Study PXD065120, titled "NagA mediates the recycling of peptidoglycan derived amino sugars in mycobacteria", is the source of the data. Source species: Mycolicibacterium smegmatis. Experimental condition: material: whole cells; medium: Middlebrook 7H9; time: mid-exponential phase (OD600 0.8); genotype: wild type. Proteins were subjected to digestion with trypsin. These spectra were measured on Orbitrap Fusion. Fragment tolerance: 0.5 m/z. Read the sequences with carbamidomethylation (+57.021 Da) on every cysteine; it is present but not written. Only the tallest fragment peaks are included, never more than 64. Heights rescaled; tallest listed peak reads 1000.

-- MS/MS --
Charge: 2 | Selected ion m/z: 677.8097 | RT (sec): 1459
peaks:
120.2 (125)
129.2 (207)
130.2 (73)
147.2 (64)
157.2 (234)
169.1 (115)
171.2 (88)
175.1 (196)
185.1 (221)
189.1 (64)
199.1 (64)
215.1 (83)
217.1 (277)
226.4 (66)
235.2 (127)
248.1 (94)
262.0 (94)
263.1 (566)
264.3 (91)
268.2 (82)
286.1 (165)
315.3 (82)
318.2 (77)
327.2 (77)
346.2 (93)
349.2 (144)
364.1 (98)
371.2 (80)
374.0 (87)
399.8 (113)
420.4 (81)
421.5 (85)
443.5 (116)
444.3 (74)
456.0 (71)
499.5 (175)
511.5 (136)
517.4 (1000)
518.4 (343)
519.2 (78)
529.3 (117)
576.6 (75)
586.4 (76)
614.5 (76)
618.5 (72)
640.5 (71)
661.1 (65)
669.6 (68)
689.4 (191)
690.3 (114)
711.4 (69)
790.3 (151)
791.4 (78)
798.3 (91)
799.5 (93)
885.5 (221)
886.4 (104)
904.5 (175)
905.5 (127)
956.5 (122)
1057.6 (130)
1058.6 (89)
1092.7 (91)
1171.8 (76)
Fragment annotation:
147.2 → y1 +K
248.1 → y2 +T
349.2 → y3 +T
420.4 → y4 +A
517.4 → y5 +P
689.4 → y7 +GD
790.3 → y8 +T
904.5 → y9 +N
1092.7 → y11 +TS
263.1 → b2 +FD
364.1 → b3 +T
129.2 → y1-18
346.2 → b3-18
235.2 → a2
518.4 → y5 13C
791.4 → y8 13C
905.5 → y9 13C
Candidate peptides: {"FDTSNTGDPATTK": 0.99}
Calculated mass: 1353.6048 Da
Error: +0.0 ppm
Matched intensity: 42%
Source protein: Peptidase M20 (MSMEG_4200, A0QZZ1)
Species: Mycolicibacterium smegmatis
Order taken from the database: F1-D2, G7-D8